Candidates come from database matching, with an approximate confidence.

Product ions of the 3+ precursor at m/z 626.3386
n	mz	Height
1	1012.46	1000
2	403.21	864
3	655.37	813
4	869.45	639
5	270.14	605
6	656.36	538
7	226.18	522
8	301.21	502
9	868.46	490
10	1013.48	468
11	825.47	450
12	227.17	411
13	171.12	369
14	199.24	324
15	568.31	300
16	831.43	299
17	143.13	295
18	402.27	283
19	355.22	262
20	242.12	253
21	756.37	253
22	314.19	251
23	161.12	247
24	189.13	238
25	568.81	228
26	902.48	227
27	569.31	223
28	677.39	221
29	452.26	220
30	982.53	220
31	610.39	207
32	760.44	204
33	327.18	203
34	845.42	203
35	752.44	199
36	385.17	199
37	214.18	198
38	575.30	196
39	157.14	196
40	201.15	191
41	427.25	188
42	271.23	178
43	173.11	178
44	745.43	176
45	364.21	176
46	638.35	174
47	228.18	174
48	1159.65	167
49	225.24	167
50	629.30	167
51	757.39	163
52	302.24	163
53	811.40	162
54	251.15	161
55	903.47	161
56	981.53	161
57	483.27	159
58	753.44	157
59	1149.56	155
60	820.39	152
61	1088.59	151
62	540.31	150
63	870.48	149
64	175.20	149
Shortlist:
* STAELLLHPSSLPKPESA (highly likely, 90%)
Modified residues: none; Chemical formula: C83H137N21O28; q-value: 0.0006; Protein: ATP-dependent Clp protease ATP-binding subunit ClpX (clpX, Q118P6); Location: 432-449; Organism: Trichodesmium erythraeum; Residues whose order the peaks leave open: S1-T2, E4-L7, P9-S11, L12-K14, P15-A18
Assigned peaks:
m/z 403.21: y4
m/z 1012.46: y10
m/z 1149.56: y11 +H
m/z 575.30: y11 2+
m/z 540.31: y15 3+
m/z 845.42: y16 2+ +A
m/z 189.13: b2 +ST
m/z 568.81: b11 2+
m/z 385.17: y4-H2O
m/z 610.39: y6-H2O
m/z 811.40: y8-NH3
m/z 171.12: b2-H2O
m/z 242.12: b3-H2O
m/z 161.12: a2
m/z 1013.48: y10 isotope

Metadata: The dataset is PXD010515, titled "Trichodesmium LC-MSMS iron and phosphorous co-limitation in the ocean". The specimen is from Trichodesmium erythraeum IMS101. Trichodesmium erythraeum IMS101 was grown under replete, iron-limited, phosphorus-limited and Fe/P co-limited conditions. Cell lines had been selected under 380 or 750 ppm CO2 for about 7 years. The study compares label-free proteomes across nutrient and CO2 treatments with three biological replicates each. Sample conditions: strain: IMS101. The protease here was trypsin. Which instrument? Orbitrap Fusion. Fragments were measured at unit resolution, so match them within 0.5 m/z.